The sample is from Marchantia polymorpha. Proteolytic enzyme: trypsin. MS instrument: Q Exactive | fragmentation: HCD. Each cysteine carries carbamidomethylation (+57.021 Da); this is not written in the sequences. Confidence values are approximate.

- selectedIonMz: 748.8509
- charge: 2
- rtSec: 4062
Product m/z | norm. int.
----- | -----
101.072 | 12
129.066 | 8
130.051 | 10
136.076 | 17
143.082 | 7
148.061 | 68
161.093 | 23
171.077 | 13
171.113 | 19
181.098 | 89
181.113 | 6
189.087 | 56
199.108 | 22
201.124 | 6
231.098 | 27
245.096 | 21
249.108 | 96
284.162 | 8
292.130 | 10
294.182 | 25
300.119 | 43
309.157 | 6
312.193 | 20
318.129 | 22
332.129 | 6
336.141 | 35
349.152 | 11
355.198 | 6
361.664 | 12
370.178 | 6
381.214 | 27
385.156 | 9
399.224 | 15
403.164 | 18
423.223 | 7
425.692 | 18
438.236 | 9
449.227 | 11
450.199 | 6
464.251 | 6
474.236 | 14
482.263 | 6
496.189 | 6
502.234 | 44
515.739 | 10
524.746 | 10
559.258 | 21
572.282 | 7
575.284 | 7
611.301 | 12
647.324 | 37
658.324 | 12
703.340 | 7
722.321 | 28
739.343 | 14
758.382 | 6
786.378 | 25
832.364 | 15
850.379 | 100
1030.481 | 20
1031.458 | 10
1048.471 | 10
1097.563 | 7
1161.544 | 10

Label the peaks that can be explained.
101.072 [imm(Q)], 130.051 [y1-H2O], 136.076 [imm(Y)], 148.061 [y1], 161.093 [ST-CO internal], 171.077 [ST-H2O internal], 171.113 [AV internal], 181.098 [b2-CH4SO], 189.087 [ST internal], 199.108 [PT internal], 201.124 [LS internal], 231.098 [y2-H2O], 245.096 [b2], 249.108 [y2], 292.130 [YQ internal], 294.182 [PTL-H2O internal], 312.193 [PTL internal], 318.129 [y3-H2O], 332.129 [b3], 336.141 [y3], 349.152 [GYQ internal], 355.198 [PSAV internal], 385.156 [b4-H2O], 399.224 [PTLS internal], 403.164 [b4], 438.236 [b5-CH4SO], 449.227 [y4], 474.236 [a5], 502.234 [b5], 559.258 [b6], 575.284 [PSAVGY internal], 647.324 [y6], 658.324 [b7-CH4SO], 722.321 [b7], 786.378 [b8-CH4SO], 832.364 [b8-H2O], 850.379 [b8], 1030.481 [b10-H2O], 1031.458 [b10-NH3], 1048.471 [b10], 1097.563 [b11-CH4SO]

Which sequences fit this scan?
M(+15.99)PSAVGYQPTLSTE (secure, 99%)

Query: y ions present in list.
y1, y2, y3, y4 and y6.

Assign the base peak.
The signal at m/z 850.379 is annotated b8: the first 8 residues (MPSAVGYQ), charge 1+.

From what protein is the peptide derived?
ATP synthase subunit beta, chloroplastic (atpB, P06284), residues 290 to 303.

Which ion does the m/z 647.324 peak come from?
The ion at m/z 647.324 is y6, corresponding to the last 6 residues (PTLSTE), charge 1+.